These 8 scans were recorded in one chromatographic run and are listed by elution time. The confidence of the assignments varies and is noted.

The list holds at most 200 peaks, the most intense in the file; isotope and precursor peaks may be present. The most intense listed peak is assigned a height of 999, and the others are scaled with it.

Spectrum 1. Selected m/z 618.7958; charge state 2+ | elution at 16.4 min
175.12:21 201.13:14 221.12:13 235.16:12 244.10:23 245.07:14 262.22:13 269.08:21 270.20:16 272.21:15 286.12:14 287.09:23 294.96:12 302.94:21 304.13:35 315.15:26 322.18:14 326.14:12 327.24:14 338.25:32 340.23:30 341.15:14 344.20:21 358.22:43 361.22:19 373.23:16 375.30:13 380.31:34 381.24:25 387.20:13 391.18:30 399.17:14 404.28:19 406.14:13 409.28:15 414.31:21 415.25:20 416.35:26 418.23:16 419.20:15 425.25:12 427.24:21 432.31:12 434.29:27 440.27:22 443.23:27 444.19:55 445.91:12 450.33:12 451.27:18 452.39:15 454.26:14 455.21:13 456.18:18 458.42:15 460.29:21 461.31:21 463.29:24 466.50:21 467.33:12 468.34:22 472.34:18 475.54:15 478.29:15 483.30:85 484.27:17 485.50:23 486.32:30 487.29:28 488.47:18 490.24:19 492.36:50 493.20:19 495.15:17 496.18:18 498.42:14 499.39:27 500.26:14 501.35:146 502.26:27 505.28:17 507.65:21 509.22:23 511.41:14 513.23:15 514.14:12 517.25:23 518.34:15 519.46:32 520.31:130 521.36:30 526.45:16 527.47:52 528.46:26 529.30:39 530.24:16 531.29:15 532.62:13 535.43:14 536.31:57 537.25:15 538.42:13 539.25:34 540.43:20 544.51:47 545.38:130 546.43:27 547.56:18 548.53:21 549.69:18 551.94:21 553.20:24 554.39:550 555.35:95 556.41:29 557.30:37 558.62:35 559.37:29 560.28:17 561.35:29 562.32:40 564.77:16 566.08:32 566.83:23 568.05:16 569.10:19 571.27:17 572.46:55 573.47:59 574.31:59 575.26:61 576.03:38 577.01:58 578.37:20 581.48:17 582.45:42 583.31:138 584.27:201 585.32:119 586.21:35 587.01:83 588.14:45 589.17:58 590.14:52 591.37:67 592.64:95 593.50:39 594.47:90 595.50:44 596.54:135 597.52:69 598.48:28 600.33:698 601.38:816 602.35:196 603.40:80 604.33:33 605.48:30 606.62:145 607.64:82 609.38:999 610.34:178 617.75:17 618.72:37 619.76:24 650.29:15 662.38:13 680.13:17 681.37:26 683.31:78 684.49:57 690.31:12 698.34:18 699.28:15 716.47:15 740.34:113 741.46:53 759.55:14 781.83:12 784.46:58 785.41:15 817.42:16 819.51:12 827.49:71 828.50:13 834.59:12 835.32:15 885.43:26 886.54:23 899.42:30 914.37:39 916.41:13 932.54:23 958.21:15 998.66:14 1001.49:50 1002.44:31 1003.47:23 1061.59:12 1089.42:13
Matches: {"YGETTVGSHAGR at M+2": "95%"}
Assigned peaks: y1 at 175.12 | y4 at 440.27 | y6 at 584.27 | y7 at 683.31 | y8 at 784.46 | y8+i at 785.41 | y9 at 885.43 | b9-18 at 914.37 | b9 at 932.54

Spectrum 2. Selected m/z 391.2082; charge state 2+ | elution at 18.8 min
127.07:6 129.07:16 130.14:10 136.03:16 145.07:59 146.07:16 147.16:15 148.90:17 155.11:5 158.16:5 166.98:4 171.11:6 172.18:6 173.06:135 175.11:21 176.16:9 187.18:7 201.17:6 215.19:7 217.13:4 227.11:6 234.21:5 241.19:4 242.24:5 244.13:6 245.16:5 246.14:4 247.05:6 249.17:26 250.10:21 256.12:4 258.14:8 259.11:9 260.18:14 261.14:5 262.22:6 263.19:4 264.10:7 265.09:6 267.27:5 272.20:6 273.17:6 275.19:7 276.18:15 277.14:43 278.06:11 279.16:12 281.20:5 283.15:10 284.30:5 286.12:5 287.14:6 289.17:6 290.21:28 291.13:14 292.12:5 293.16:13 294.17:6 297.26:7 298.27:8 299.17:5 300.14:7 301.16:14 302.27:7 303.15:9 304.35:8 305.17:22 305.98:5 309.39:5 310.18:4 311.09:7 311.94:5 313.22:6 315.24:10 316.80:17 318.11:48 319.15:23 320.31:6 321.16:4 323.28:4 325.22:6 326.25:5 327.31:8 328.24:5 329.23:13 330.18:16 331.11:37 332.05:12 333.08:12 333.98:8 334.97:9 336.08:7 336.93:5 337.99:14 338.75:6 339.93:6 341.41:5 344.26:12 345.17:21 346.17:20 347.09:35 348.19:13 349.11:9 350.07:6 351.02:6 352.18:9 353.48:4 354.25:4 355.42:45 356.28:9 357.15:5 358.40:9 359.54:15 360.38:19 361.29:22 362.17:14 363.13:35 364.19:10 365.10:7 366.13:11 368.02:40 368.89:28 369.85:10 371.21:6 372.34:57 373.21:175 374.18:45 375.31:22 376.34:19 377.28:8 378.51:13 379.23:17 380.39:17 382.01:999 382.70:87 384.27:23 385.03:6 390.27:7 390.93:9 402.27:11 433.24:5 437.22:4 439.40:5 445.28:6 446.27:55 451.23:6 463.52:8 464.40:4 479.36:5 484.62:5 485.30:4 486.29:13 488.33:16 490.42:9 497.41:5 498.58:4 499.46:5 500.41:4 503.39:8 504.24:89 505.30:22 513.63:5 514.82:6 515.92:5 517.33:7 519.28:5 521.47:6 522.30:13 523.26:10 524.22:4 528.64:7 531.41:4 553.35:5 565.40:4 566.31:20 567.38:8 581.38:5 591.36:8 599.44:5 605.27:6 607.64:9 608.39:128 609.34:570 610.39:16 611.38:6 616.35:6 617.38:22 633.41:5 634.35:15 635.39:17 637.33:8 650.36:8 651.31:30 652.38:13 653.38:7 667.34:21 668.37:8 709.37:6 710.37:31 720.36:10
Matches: {"ATYN(deam)ALK": "95%"}
Assigned peaks: a2 at 145.07 | b2 at 173.06 | y5^2 at 305.17 | b3-18 at 318.11 | y3 at 331.11 | p-18^2 at 382.01 | y4 at 446.27 | b5-18 at 504.24 | y5 at 609.34 | y5+i at 610.39 | b6-18 at 617.38 | y6 at 710.37

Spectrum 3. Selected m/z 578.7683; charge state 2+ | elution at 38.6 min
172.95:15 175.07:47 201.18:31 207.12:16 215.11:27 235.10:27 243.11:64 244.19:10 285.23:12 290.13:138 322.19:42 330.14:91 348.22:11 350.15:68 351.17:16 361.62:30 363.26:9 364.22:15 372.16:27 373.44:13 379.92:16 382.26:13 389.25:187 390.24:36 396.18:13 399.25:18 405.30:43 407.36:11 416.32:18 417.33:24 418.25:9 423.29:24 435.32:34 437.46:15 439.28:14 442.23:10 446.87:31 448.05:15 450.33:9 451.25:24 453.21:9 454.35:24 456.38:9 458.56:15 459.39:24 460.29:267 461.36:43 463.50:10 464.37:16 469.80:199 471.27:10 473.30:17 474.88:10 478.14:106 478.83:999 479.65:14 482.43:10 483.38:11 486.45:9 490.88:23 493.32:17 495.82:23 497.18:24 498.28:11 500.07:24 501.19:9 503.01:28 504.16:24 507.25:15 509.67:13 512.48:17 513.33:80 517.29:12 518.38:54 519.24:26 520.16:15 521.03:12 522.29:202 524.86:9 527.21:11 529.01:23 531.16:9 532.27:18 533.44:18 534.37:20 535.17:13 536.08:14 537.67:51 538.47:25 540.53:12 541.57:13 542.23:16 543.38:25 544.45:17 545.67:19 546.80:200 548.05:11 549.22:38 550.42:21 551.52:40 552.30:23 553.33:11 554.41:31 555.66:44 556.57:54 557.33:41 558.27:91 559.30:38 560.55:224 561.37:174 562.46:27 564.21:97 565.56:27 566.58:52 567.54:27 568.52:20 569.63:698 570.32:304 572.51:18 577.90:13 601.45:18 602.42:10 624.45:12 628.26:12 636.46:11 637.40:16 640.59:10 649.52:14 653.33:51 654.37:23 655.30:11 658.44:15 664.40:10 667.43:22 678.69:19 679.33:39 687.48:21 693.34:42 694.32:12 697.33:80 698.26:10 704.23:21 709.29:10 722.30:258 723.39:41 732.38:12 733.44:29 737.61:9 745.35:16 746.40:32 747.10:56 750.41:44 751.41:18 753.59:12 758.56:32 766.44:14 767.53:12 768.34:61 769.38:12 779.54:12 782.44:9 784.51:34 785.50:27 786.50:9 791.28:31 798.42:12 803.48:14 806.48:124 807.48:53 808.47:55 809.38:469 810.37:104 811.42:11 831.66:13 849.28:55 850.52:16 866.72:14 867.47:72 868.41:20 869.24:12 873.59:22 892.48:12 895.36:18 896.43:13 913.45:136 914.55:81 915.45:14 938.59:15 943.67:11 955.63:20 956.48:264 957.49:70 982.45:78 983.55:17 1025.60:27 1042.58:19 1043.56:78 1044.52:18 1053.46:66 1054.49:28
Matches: {"LSFSM(ox)N(deam)AVDR": "99%"}
Assigned peaks: y1 at 175.07 | b2 at 201.18 | y2 at 290.13 | b3-18 at 330.14 | y3 at 389.25 | y3+i at 390.24 | b4-18 at 417.33 | b4-18+i at 418.25 | b4 at 435.32 | y4 at 460.29 | y4+i at 461.36 | y8-18^2 at 469.80 | y8^2 at 478.83 | y9-18^2 at 513.33 | y9^2 at 522.29 | y5-17 at 558.27 | y5-17+i at 559.30 | b5-18 at 564.21 | p-18^2 at 569.63 | b6-18 at 679.33 | b6 at 697.33 | b6+i at 698.26 | y6 at 722.30 | y6+i at 723.39 | b7-18 at 750.41 | b7-18+i at 751.41 | b7 at 768.34 | b7+i at 769.38 | y7 at 809.38 | y7+i at 810.37 | b8 at 867.47 | b8+i at 868.41 | y8 at 956.48 | y8+i at 957.49 | b9 at 982.45 | b9+i at 983.55 | y9 at 1043.56 | y9+i at 1044.52

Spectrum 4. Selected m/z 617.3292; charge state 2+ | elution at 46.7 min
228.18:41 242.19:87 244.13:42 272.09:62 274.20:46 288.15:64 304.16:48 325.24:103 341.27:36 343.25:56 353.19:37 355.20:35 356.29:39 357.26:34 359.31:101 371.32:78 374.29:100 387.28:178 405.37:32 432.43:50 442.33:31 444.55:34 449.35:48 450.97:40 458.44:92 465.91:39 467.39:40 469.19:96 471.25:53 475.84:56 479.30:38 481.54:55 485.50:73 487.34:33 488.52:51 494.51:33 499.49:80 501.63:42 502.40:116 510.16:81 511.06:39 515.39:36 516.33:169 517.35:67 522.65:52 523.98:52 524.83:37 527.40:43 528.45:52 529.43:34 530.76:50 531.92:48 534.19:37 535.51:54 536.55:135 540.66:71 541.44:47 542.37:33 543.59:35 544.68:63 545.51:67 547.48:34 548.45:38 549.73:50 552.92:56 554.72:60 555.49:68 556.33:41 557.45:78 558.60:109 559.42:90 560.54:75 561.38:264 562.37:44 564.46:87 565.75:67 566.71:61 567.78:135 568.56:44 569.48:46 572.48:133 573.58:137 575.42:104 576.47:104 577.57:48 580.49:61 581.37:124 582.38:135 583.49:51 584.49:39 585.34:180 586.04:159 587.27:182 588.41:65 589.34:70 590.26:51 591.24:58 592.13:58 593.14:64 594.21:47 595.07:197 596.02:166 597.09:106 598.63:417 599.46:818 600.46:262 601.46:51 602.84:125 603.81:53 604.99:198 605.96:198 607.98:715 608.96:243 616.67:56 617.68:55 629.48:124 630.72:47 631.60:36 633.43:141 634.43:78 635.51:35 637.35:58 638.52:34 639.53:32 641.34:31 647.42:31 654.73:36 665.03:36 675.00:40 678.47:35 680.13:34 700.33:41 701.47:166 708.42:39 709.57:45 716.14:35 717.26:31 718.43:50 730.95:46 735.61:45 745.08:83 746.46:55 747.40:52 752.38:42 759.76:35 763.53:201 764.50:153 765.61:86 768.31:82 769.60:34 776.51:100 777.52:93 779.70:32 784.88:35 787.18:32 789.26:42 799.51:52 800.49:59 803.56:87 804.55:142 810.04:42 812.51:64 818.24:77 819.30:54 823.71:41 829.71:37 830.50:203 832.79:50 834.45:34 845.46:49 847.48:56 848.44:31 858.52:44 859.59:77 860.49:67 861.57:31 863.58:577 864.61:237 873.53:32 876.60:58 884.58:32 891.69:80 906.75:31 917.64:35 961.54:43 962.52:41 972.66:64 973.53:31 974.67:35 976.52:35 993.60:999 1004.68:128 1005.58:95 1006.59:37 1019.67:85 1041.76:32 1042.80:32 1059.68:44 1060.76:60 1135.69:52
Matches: {"VN(deam)GVSM(ox)IELVR": "98%"}
Assigned peaks: b3 at 272.09 | y2 at 274.20 | b4-18 at 353.19 | y3 at 387.28 | y4 at 516.33 | y4+i at 517.35 | y10^2 at 567.78 | b6-18 at 587.27 | b6-18+i at 588.41 | p-18^2 at 607.98 | y5 at 629.48 | b7 at 718.43 | y6 at 776.51 | b8 at 847.48 | b8+i at 848.44 | y7 at 863.58 | y7+i at 864.61 | y9 at 1019.67

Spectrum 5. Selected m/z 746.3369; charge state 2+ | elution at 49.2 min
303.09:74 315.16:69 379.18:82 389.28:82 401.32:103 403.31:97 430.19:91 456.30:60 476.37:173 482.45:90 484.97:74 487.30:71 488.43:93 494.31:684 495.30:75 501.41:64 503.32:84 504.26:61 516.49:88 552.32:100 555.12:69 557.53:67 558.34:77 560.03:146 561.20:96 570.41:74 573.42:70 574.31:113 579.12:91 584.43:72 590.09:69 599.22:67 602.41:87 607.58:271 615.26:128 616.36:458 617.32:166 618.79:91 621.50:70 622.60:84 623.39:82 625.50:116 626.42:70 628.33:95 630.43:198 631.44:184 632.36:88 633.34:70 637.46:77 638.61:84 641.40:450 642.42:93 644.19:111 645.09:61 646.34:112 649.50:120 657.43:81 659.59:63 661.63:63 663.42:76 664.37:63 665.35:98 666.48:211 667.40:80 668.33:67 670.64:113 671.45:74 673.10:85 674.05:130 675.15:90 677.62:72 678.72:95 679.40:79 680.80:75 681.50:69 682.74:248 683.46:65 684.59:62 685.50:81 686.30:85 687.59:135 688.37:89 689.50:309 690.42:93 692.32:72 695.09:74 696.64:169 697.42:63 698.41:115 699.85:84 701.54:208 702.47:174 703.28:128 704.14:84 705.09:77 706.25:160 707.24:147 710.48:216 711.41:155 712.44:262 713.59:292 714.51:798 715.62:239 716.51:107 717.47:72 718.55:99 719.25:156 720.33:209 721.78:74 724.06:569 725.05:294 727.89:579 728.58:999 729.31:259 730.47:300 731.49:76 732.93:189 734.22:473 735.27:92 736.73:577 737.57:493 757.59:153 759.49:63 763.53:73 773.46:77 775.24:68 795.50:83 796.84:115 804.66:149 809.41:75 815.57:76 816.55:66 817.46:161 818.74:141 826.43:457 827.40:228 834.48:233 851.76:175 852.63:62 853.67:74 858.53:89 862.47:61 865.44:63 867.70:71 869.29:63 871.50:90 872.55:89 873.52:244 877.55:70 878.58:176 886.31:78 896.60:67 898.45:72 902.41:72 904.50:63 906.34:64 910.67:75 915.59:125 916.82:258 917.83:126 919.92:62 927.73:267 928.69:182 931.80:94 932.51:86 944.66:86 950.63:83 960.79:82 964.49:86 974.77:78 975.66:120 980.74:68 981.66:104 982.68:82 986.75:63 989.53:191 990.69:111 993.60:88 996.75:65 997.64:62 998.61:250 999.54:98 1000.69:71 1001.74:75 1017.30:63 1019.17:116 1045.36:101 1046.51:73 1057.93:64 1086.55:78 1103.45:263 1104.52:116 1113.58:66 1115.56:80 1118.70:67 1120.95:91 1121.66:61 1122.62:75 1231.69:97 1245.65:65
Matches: {"LFQNYNAFN(deam)GM(ox)R": "95%"}
Assigned peaks: y3 at 379.18 | b3 at 389.28 | y4 at 494.31 | b4 at 503.32 | y10^2 at 616.36 | y5 at 641.40 | y5+i at 642.42 | b5 at 666.48 | b5+i at 667.40 | y6 at 712.44 | b6-17 at 763.53 | y7-17 at 809.41 | y7 at 826.43 | y7+i at 827.40 | b7-17 at 834.48 | y8 at 989.53 | y8+i at 990.69 | b8 at 998.61 | b8+i at 999.54 | y9-17 at 1086.55 | b9 at 1113.58 | y10 at 1231.69

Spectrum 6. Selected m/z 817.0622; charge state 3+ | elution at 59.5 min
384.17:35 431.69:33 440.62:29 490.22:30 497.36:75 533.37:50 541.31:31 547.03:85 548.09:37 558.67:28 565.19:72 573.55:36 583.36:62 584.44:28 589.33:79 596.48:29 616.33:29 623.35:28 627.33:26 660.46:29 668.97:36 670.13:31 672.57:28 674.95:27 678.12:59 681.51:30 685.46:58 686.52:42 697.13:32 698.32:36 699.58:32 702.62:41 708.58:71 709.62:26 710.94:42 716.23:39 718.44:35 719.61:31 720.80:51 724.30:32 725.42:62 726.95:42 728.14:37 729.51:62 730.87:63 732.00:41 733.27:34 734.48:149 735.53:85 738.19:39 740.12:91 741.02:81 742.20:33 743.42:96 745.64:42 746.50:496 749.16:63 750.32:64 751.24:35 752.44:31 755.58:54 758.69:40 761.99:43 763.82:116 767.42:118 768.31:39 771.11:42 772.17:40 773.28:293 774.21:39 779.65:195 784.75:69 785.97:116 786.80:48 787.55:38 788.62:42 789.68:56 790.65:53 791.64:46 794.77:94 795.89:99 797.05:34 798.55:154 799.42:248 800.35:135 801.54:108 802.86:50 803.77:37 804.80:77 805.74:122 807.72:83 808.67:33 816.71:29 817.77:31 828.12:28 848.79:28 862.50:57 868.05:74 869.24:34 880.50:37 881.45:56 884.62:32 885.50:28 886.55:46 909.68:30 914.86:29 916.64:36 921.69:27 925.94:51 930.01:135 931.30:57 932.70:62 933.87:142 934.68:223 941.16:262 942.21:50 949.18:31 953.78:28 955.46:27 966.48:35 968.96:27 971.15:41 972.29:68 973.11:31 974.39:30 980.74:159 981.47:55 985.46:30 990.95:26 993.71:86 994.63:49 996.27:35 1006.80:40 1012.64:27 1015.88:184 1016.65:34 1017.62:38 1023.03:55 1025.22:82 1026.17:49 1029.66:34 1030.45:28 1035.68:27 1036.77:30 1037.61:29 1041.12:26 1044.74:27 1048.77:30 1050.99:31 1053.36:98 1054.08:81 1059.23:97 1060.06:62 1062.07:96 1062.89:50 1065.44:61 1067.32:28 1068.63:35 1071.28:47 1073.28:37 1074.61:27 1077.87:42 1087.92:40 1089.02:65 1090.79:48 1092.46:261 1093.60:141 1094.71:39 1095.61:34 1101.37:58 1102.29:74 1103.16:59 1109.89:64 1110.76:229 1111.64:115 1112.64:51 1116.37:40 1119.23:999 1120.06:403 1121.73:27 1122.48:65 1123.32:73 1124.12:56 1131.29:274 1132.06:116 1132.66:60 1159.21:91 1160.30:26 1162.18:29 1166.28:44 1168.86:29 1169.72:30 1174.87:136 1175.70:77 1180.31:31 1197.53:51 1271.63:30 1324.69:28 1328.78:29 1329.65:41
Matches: {"EVVADIVRDGVAGGEFDETDPEK at M+2": "30%", "anything else": "70%"}
Assigned peaks: y5 at 589.33 | b6 at 627.33 | b15^2 at 734.48 | b18^2 at 930.01 | b19^2 at 980.74 | y19^2 at 1025.22 | y9-17 at 1092.46 | y9-17+i at 1093.60

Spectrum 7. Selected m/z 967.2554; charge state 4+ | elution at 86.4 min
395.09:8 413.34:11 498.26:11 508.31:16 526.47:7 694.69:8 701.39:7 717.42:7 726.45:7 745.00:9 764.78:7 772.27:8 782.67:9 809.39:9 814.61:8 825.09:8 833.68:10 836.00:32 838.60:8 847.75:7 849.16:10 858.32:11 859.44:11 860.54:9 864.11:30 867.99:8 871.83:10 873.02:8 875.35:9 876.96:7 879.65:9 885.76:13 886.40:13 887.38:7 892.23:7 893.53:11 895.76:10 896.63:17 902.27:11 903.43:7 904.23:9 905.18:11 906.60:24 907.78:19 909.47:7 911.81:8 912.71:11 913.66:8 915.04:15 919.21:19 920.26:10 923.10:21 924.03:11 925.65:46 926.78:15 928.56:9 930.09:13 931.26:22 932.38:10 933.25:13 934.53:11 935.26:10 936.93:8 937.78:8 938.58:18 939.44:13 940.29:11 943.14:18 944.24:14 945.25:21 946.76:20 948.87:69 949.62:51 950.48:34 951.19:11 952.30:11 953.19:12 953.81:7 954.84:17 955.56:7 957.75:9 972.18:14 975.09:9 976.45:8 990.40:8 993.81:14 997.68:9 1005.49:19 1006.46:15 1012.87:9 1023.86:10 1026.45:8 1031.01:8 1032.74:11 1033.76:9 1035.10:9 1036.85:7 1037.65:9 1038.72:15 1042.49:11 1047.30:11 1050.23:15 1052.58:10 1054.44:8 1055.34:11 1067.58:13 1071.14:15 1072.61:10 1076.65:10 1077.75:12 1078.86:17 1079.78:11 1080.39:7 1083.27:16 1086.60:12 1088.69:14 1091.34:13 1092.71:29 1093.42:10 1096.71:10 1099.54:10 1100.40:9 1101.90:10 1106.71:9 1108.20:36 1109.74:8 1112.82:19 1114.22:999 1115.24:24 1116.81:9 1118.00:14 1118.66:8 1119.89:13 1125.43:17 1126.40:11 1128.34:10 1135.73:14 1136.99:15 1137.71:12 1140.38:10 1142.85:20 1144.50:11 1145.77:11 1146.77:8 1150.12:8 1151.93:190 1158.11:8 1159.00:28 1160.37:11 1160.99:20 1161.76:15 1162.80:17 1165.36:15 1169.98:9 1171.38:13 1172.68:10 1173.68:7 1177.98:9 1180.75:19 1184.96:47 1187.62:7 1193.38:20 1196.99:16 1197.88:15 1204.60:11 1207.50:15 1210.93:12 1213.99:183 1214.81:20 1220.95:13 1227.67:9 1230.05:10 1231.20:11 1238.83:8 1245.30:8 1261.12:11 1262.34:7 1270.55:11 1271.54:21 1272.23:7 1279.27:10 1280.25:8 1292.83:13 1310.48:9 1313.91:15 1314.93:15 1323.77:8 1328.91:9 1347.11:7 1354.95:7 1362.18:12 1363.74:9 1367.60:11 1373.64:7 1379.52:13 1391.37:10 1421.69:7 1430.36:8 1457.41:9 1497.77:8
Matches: {"ILSVIPEEAGVTDLDFHIDTGEVVIEAEKPGM(ox)VIGR at M+1": "60%", "anything else": "40%"}
Assigned peaks: y18-18^2 at 949.62 | y31^3 at 1114.22 | y32^3 at 1151.93 | y34^3 at 1213.99 | y23^2 at 1271.54

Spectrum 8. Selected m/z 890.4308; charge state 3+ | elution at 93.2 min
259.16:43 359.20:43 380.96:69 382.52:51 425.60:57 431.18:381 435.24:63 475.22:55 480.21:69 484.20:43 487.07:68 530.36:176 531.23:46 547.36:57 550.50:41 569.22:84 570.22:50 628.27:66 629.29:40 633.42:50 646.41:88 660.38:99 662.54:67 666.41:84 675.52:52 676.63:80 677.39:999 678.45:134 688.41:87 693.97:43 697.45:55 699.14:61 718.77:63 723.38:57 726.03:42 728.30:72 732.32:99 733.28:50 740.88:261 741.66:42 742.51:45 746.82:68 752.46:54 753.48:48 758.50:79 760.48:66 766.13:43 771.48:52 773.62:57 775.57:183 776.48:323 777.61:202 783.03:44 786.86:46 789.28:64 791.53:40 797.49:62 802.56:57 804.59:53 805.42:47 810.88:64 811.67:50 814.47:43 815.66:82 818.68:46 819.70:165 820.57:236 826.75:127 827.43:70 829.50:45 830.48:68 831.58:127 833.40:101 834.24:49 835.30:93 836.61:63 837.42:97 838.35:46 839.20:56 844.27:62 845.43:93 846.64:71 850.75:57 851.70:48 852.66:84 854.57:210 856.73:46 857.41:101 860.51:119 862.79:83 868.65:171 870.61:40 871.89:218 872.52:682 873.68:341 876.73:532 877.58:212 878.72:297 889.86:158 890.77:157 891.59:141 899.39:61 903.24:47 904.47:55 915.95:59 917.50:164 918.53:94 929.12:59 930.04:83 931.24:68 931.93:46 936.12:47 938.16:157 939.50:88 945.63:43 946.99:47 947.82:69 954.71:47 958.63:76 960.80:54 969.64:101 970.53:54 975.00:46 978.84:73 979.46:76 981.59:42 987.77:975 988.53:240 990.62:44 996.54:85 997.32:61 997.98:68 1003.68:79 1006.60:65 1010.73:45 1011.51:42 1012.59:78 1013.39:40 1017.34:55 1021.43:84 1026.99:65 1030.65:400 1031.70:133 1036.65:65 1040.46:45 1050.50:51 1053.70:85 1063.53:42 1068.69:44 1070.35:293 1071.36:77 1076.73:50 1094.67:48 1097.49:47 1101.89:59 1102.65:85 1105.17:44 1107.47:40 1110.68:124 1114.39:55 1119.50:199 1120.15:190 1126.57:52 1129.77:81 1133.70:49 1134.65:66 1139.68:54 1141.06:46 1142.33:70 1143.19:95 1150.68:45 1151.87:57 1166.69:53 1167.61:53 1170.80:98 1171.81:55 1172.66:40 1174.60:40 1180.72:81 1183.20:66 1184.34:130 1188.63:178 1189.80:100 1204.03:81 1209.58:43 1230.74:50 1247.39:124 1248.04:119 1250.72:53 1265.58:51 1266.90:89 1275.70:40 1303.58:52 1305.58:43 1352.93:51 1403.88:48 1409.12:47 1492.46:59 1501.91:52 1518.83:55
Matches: {"GLDVGTM(ox)NILSASQ(deam)DGSETVFVQQR": "45%", "GLDVGTM(ox)NILSASQDGSETVFVQQR at M+1": "40%", "anything else": "15%"}
Either deamidation, or the instrument picked a heavier isotope.
Assigned peaks for the first candidate: y3 at 431.18 | y4 at 530.36 | y4+i at 531.23 | y5-17 at 660.38 | y5 at 677.39 | y5+i at 678.45 | y6 at 776.48 | y6+i at 777.61 | y15^2 at 820.57 | y7-17 at 860.51 | y16^2 at 876.73 | y7 at 877.58 | b9 at 917.50 | b9+i at 918.53 | y8 at 1006.60 | b10-18 at 1012.59 | b10-18+i at 1013.39 | b10 at 1030.65 | b10+i at 1031.70 | b22^2 at 1120.15 | y21^2 at 1143.19 | y10 at 1150.68 | b12 at 1188.63 | b12+i at 1189.80 | b24^2 at 1248.04 | y11 at 1265.58 | b13 at 1275.70

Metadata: The sample originates from Haloferax volcanii. The study characterises the small RNA s479 of the halophilic archaeon Haloferax volcanii by comparing a s479 deletion strain with the wild type. Triplicate cultures of each strain were split into cytosolic and membrane fractions, and each fraction was analysed by label-free GeLC-MS/MS to find proteins under s479 control. Sample conditions: strain: H66; genotype: wild type; material: cells; extract: cytosolic fraction; medium: Hv-Ca medium with uracil; time: exponential phase (OD650 0.6-0.74). The enzyme used for digestion was trypsin. Instrument = LTQ Orbitrap Velos; fragmentation = CID. MS2 resolution: low (0.5 m/z tolerance).